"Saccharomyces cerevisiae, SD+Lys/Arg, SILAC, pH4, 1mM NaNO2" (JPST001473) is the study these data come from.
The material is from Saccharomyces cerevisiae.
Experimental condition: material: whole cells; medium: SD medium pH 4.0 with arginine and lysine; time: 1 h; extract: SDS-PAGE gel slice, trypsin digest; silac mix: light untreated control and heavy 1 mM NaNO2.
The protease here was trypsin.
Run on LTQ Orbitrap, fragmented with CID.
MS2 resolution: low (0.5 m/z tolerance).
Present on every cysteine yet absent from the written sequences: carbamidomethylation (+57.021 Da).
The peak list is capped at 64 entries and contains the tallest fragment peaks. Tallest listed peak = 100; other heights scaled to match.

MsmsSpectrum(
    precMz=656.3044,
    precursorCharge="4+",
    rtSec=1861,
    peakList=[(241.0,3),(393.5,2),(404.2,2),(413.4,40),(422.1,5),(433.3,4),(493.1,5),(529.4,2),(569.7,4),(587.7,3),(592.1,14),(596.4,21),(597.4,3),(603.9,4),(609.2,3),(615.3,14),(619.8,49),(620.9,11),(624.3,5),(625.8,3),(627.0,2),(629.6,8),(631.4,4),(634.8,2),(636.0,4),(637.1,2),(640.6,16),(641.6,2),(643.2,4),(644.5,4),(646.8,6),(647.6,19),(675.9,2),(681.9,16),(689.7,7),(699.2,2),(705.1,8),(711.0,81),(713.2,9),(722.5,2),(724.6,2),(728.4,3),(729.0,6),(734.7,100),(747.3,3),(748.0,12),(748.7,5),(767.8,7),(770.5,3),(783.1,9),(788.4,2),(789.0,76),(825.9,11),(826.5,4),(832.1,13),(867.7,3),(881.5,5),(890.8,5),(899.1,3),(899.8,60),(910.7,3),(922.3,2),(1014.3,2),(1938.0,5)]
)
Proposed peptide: (+42.01)-SEYASSIHSQM(+15.99)KQFDTKYSGNR
Est. probability: 0.98
Modified residues: acetylation on the N-terminus and oxidation on M11; Elemental formula: C111H168N32O40S; Monoisotopic mass: 2621.1816 Da; Matched intensity: 66%; Bond coverage: 10 of 21; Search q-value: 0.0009; Protein match: Protein YOP1 (YOP1, Q12402); Protein positions: 2-23; Protein's organism: Saccharomyces cerevisiae; Measured neutral mass: 2621.188 Da; Order not shown by the fragments: S6-I7, H8-M11, K12-D15, T16-K17, S19-R22
Ion assignments:
- y4, 433.3
- y5, 596.4
- y7^2, 413.4
- y15^3, 615.3
- y17^3, 681.9
- y18^3, 711.0
- y19^3, 734.7
- y20^3, 789.0
- y21^3, 832.1
- b3, 422.1
- b4, 493.1
- b11^2, 640.6
- b15^2, 899.8
- b17^2, 1014.3
- y16-18, 1938.0
- y20-18^3, 783.1
- b2-18, 241.0
- b3-18, 404.2
- b11-18^2, 631.4
- y21-18^3 or y7, 825.9
- y5 13C, 597.4